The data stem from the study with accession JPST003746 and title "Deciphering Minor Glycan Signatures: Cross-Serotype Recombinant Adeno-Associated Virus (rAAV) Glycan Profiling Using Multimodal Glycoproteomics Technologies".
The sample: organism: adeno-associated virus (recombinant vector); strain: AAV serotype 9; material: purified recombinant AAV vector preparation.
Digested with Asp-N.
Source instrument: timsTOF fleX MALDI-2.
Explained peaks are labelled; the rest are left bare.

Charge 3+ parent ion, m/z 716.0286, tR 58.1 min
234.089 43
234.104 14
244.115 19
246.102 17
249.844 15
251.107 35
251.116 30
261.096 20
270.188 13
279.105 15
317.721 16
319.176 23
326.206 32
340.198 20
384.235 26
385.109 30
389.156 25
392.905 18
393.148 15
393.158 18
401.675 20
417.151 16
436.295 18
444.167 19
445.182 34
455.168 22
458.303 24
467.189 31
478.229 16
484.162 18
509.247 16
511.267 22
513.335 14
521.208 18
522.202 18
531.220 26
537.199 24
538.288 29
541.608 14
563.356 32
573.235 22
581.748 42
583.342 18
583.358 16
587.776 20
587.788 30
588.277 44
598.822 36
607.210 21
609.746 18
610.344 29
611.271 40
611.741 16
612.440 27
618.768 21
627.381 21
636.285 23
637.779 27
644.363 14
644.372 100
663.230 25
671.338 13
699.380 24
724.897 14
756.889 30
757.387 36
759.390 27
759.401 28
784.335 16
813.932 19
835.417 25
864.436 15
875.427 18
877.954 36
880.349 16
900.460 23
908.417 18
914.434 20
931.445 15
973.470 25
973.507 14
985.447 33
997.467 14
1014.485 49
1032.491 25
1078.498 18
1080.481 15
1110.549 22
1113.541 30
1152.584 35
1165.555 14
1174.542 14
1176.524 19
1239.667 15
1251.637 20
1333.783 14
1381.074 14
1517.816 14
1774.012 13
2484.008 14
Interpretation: none found
Observed mass: 2145.064 Da